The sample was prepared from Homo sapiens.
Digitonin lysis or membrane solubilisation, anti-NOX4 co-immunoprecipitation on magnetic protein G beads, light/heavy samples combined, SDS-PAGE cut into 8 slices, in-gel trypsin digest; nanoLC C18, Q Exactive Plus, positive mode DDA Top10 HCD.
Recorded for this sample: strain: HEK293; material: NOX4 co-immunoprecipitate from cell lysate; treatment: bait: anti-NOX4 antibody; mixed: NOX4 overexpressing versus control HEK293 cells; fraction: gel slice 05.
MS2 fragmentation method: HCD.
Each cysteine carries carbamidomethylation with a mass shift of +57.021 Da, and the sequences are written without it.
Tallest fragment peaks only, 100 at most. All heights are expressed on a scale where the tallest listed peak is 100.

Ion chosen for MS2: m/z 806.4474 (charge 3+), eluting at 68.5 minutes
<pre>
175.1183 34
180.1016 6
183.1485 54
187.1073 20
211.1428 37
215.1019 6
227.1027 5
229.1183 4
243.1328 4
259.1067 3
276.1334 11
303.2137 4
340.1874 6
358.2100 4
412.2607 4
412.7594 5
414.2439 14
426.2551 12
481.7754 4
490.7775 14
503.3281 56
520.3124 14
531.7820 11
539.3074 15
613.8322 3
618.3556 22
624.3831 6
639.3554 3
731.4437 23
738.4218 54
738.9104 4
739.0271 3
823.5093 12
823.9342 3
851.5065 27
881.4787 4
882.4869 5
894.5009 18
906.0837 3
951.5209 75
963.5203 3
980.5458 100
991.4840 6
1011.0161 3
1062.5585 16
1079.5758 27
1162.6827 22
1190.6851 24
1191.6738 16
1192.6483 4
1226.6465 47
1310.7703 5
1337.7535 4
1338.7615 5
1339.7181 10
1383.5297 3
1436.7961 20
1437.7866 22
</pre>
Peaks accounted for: y(1) +R 175.1183; y(2) +K 303.2137; y(4) +SL 503.3281; y(5) +D 618.3556; y(6) +I 731.4437; y(7) +Y 894.5009; y(8) +G 951.5209; y(9) +Q 1079.5758; y(10) +F 1226.6465; y(10) 2+ 613.8322; y(11) +I 1339.7181; y(12) +P 1436.7961; b(4) 414.2439; b(6) +PI 624.3831; b(7) +N 738.4218; b(8) +L 851.5065; b(8) 2+ 426.2551; b(9) +E 980.5458; b(9) 2+ 490.7775; b(10) 2+ +P 539.3074; b(11) +I 1190.6851; b(12) +F 1337.7535; y(9)-NH3 1062.5585; y(9)-NH3 2+ 531.7820; b(9)-NH3 963.5203; b(9)-H2O 2+ 481.7754; a(8) 823.5093; a(11) 1162.6827; int. PI-CO 183.1485; int. PI 211.1428; int. EP 227.1027; int. ID 229.1183; int. LE 243.1328; int. FQ 276.1334; int. LEP 340.1874; int. PIF 358.2100; b(12) isotope 1338.7615
Best candidate: VGTRPINLEPIFQGYIDSLKR at M+1 (90%)
PTMs: none; Elemental formula: C110H178N30O31; Calculated monoisotopic mass: 2415.3274 Da; Matched intensity: 85%; Protein: Keratin, type II cytoskeletal 2 epidermal (KRT2, P35908); Order not fixed by the main ion series: V1-R4, P5-I6, S18-L19